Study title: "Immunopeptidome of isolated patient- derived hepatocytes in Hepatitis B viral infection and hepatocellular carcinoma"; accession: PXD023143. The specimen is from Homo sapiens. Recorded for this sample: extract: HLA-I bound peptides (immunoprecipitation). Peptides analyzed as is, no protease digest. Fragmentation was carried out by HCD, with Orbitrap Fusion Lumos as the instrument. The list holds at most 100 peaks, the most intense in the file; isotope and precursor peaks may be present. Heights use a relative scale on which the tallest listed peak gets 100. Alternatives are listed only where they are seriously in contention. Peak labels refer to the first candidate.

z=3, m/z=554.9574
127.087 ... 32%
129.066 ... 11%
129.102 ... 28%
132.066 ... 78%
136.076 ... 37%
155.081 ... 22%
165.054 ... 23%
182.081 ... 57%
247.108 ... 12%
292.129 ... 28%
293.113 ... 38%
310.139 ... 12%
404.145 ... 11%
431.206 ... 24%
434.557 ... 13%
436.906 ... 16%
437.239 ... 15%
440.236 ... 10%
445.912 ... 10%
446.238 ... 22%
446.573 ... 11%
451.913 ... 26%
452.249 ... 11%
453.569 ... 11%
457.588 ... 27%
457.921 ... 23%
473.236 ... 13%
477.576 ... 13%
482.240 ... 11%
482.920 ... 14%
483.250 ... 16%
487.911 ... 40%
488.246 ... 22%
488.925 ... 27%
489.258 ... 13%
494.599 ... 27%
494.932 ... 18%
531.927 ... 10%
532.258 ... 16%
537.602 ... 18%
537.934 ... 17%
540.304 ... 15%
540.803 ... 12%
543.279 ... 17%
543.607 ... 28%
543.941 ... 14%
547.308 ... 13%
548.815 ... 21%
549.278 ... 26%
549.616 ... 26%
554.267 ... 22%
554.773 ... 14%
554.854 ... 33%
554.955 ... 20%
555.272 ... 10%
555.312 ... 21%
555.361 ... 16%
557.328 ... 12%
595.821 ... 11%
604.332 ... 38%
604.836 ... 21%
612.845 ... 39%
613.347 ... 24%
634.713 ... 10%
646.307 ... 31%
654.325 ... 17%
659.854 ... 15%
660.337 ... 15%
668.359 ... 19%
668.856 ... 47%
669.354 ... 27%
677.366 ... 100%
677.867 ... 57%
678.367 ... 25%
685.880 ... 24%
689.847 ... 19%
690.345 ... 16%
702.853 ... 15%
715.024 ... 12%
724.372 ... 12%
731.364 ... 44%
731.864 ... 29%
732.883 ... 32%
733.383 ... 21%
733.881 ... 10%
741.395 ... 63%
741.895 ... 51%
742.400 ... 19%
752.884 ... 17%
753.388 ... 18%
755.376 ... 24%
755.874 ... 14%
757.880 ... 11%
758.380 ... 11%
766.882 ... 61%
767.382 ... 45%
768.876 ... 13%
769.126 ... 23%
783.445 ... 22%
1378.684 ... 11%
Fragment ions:
mz,ion
182.08,y1 +Y
310.14,y2 +Q
783.45,b6
548.82,b9²⁺ +KAN
612.85,b10²⁺ +Q
677.37,b11²⁺ +E
741.40,b12²⁺ +Q
292.13,y2-H2O
293.11,y2-NH3
540.30,b9-NH3²⁺
604.33,b10-NH3²⁺
668.36,b11-H2O²⁺
668.86,b11-NH3²⁺
732.88,b12-NH3²⁺
549.28,precursor-NH3³⁺
554.96,precursor³⁺
136.08,imm. Y
540.80,b9-NH3²⁺ 13C
549.62,precursor-NH3³⁺ 13C
604.84,b10-NH3²⁺ 13C
613.35,b10²⁺ 13C
669.35,b11-NH3²⁺ 13C
677.87,b11²⁺ 13C
678.37,b11²⁺ 13C2
733.38,b12-NH3²⁺ 13C
733.88,b12-NH3²⁺ 13C2
741.90,b12²⁺ 13C
742.40,b12²⁺ 13C2
Shortlist: {"KQRELQKANQEQY": "near certain, 99%"}
Modified residues: none; Chemical formula: C70H115N23O24; Monoisotopic mass: 1661.8485 Da; Cleavages seen: 5 of 12; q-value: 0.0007; Protein match: Mortality factor 4-like protein 1 (MORF4L1, Q9UBU8); Neutral mass: 1661.850 Da; Order not shown by the fragments: K1-Q6, K7-N9